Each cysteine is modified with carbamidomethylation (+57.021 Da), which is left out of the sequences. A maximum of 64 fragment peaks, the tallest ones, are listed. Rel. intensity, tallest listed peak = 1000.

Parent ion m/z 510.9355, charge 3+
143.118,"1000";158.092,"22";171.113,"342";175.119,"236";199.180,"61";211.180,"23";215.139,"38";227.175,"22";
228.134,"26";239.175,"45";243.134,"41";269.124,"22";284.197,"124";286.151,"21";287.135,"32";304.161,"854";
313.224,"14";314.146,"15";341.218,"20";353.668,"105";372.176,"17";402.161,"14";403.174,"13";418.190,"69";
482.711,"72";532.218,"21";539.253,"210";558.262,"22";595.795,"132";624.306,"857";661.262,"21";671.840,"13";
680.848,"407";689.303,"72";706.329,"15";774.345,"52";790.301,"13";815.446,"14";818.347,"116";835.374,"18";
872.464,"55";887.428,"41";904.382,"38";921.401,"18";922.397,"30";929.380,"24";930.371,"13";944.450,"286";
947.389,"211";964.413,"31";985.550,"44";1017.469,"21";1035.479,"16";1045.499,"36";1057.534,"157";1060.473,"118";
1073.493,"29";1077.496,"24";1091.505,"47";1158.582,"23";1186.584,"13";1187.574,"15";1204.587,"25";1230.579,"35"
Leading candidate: GLLGLLEEMRDER
Confidence in the match: firm, 99%
Not ruled out: none close
Precursor error: -1.6 ppm
Backbone bonds with an ion: 9 of 12
Observed mass: 1529.785 Da
Peak identities: a2 143.118; y10++ 624.306; y2 304.161; y11++ 680.848; b2 171.113; y1 175.119; y7-NH3 947.389; y8++ 539.253; y9++ 595.795; b3 284.197; y8-NH3 1060.473; y6-NH3 818.347; y5++ 353.668; y5-NH3 689.303; y7++ 482.711; y6++ 418.190; internal LL-CO 199.180; internal LE 243.134; internal LE-CO 215.139; y10-NH3 1230.579; y2-NH3 287.135; y7 964.413; y8 1077.496; y1-NH3 158.092; internal LL 227.175; y4-NH3 558.262; internal EMRD 532.218; y2-H2O 286.151; b4 341.218; y6 835.374; internal LEE 372.176; y5 706.329; y3-NH3 402.161; a4 313.224; y11-H2O++ 671.840; internal MRD 403.174

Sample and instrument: Origin (species): Homo sapiens. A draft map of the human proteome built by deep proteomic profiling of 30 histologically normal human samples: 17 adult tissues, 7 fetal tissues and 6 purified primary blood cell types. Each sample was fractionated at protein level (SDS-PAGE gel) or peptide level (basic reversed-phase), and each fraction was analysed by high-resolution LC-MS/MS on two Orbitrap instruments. The sample: clinical group: histologically normal; time: fetal; material: heart; extract: SDS-PAGE gel protein fractionation; method: gel fractionation, LTQ Orbitrap Velos; fraction: 06. The fragmentation method was HCD.